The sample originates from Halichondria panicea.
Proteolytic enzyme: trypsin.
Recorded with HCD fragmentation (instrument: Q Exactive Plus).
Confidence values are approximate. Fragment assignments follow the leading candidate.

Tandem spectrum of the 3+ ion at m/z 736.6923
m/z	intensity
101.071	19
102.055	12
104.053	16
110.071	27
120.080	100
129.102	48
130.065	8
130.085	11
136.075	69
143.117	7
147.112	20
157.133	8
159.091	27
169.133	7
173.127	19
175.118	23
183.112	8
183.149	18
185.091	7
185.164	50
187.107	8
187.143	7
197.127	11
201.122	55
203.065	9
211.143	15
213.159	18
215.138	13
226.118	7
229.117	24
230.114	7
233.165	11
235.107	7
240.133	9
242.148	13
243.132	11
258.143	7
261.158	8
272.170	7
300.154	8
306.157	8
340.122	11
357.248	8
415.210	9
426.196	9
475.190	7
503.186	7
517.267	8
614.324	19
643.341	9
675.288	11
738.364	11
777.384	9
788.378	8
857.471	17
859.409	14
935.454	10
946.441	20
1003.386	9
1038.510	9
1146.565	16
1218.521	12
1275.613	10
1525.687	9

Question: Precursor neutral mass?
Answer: The m/z less the proton mass (1.00728), all multiplied by 3, is 2207.055 Da.

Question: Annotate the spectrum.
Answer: 147.112 -> y1, 415.210 -> y3, 675.288 -> y5, 788.378 -> y6, 859.409 -> y7, 946.441 -> y8, 1146.565 -> y10, 1275.613 -> y11, 1525.687 -> y13, 213.159 -> b2, 129.102 -> y1-H2O, 130.085 -> y1-NH3, 185.164 -> a2, 240.133 -> int. GIS-H2O, 258.143 -> int. GIS, 101.071 -> imm(Q), 102.055 -> imm(E), 104.053 -> imm(M), 110.071 -> imm(H), 136.075 -> imm(Y)

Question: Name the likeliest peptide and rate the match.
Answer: VIQGDGISYESLSAIMEHMK
Match probability: 0.99

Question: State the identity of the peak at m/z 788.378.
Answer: What appears at m/z 788.378 is y6, namely the last 6 residues (IMEHMK), charge 1+.